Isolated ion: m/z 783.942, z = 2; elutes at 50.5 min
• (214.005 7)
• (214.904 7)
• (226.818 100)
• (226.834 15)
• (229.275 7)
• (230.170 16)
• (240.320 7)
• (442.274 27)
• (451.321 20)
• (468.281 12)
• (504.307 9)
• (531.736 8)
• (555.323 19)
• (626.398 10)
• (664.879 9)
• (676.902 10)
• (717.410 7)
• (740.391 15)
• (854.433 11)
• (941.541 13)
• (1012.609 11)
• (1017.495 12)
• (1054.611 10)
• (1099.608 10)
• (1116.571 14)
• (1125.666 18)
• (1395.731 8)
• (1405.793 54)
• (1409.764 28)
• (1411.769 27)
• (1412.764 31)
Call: [TMTpro]-YSANNYVK[TMTpro]
Confidence: very high, 99%
Competing matches: none close
Chemical formula: C59[13C]14H113N13[15N]4O20 | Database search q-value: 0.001 | Precursor neutral mass: 1565.869 Da
Peak identities:
ion	m/z
y1	451.321
b1	468.281
b4	740.391
b5	854.433
y5	941.541
b6	1017.495
y7	1099.608
b7	1116.571

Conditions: Digestion of the proteins employed trypsin. Data were collected on Orbitrap Fusion Lumos.